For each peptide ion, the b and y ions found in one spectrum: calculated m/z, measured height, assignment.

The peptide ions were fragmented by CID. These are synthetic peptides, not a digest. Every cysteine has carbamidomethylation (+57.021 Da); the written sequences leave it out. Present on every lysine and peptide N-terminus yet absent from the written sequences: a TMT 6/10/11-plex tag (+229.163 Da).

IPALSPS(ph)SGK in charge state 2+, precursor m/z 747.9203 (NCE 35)
(343.2543,100) b1
(376.2757,29) y1
(433.2972,9) y2
(440.3070,1) b2
(492.7519,2) y7++
(511.3441,11) b3
(520.3292,38) y3
(528.2704,28) y8++
(576.7968,15) y9++
(624.4282,27) b4
(687.3276,27) y4
(711.4603,57) b5
(784.3804,18) y5
(808.5130,2) b6
(871.4124,9) y6
(975.5114,2) b7
(984.4965,7) y7
(1055.5336,49) y8
(1119.5648,10) b9
(1152.5863,70) y9

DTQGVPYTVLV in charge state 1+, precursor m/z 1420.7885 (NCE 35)
(446.2448,2) b2
(574.3034,13) b3
(631.3249,37) b4
(691.4025,3) y6
(730.3933,100) b5
(827.4460,3) b6
(990.5094,16) b7
(1076.5986,2) y10
(1091.5570,20) b8
(1190.6255,35) b9
(1303.7096,40) b10

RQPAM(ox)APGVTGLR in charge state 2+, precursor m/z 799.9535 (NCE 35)
(345.2245,13) y3
(385.7296,4) y8++
(386.2713,34) b1
(446.2722,6) y4
(514.3299,21) b2
(527.7869,2) b8++
(543.2922,3) y11++
(545.3406,3) y5
(577.3211,6) b9++
(611.3827,1) b3
(627.8450,8) b10++
(656.3557,7) b11++
(682.4198,11) b4
(699.4148,23) y7
(712.8977,24) b12++
(770.4519,100) y8
(829.4552,7) b5
(900.4923,9) b6
(917.4873,2) y9
(997.5450,1) b7
(1085.5771,32) y11
(1153.6349,4) b9
(1213.6357,26) y12
(1254.6826,4) b10
(1311.7041,2) b11
(1424.7881,21) b12

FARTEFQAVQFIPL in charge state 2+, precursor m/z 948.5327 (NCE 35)
(590.8193,1) b8++
(640.3535,4) b9++
(704.3828,20) b10++
(705.4245,1) b4
(760.4170,1) y13++
(777.9169,46) b11++
(834.4671,100) b5
(882.9854,8) b13++
(1180.6312,1) b8
(1279.6996,3) b9
(1554.8267,2) b11
(1667.9106,5) b12

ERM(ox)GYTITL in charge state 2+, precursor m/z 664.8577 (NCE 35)
(233.1496,9) y2
(359.2128,6) b1
(360.1890,1) b4++
(441.7207,3) b5++
(492.2445,20) b6++
(515.3139,6) b2
(548.7866,46) b7++
(599.3104,100) b8++
(814.4015,6) y7
(882.4341,4) b5
(970.5026,7) y8
(983.4818,4) b6
(1096.5658,12) b7

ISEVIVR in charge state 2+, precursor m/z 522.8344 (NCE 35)
(175.1190,32) y1
(274.1874,4) y2
(343.2543,22) b1
(387.2714,4) y3
(430.2863,8) b2
(486.3398,64) y4
(559.3289,58) b3
(615.3824,6) y5
(658.3973,69) b4
(702.4145,58) y6
(771.4814,100) b5
(870.5498,57) b6

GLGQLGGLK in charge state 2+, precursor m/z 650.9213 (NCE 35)
(287.1917,24) b1
(358.7470,2) y5++
(376.2757,42) y1
(400.2757,23) b2
(451.2870,1) y7++
(457.2972,22) b3
(489.3598,12) y2
(546.3813,24) y3
(585.3558,78) b4
(603.4027,100) y4
(698.4398,43) b5
(716.4868,53) y5
(755.4613,21) b6
(812.4828,21) b7
(844.5453,8) y6
(901.5668,48) y7
(925.5668,26) b8
(1014.6509,12) y8

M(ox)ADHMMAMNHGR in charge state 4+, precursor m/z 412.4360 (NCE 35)
(175.1190,11) y1
(185.1033,22) y3++
(232.1404,44) y2
(242.1248,6) y4++
(307.6450,17) y5++
(343.1636,28) y6++
(350.6679,83) b4++
(362.1581,72) y9+++
(369.1993,39) y3
(377.2056,11) b1
(400.5004,39) y10+++
(416.1882,11) b5++
(448.2427,11) b2
(472.5345,22) b10+++
(474.2040,72) y8++
(481.7084,28) b6++
(483.2422,39) y4
(491.5417,6) b11+++
(517.2270,100) b7++
(542.7335,6) y9++
(563.2697,22) b3
(582.7472,22) b8++
(614.2827,11) y5
(639.7687,33) b9++
(685.3198,11) y6
(700.3286,11) b4

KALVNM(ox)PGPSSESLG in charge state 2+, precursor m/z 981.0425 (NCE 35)
(587.4281,25) b1
(643.3887,17) b8++
(658.4652,21) b2
(676.3148,12) y7
(733.3363,8) y8
(735.4312,25) b10++
(771.5493,33) b3
(778.9471,4) b11++
(830.3890,100) y9
(843.4684,21) b12++
(870.6177,54) b4
(886.9845,58) b13++
(943.5265,50) b14++
(984.6606,46) b5
(1091.4674,8) y11
(1131.6960,83) b6
(1285.7703,12) b8

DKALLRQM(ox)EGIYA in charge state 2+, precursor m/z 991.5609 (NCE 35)
(345.1971,14) b1
(773.4922,14) b3
(780.4526,29) b9++
(808.9634,14) b10++
(819.4659,100) y12++
(865.5054,43) b11++
(947.0370,29) b12++

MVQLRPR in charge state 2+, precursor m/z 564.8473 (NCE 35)
(272.1717,50) y2
(361.2107,50) b1
(428.2728,10) y3
(429.2651,100) b5++
(460.2791,40) b2
(477.7914,20) b6++
(541.3569,30) y4
(588.3377,50) b3
(669.4155,30) y5
(701.4218,40) b4
(768.4839,50) y6
(857.5229,60) b5
(954.5756,20) b6

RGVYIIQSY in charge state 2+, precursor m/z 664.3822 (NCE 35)
(269.1132,7) y2
(353.2159,5) b4++
(386.2713,2) b1
(397.1718,5) y3
(409.7579,17) b5++
(443.2928,1) b2
(466.3000,22) b6++
(510.2558,3) y4
(530.3292,100) b7++
(542.3612,6) b3
(573.8453,59) b8++
(623.3399,1) y5
(705.4245,4) b4
(818.5086,12) b5
(931.5927,15) b6
(1059.6512,5) b7

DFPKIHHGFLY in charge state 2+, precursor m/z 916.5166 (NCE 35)
(345.1971,32) b1
(492.2656,10) b2
(499.2551,2) y4
(530.3338,6) b5++
(589.3184,3) b3
(598.8632,33) b6++
(622.3611,3) y8++
(636.3140,26) y5
(667.3927,41) b7++
(670.8875,5) y9++
(695.9034,47) b8++
(744.4217,63) y10++
(769.4376,70) b9++
(773.3729,20) y6
(825.9797,100) b10++
(886.4570,17) y7
(946.5762,21) b4
(1059.6603,31) b5
(1196.7192,47) b6
(1243.7148,4) y8
(1333.7781,2) b7
(1340.7677,17) y9
(1487.8361,23) y10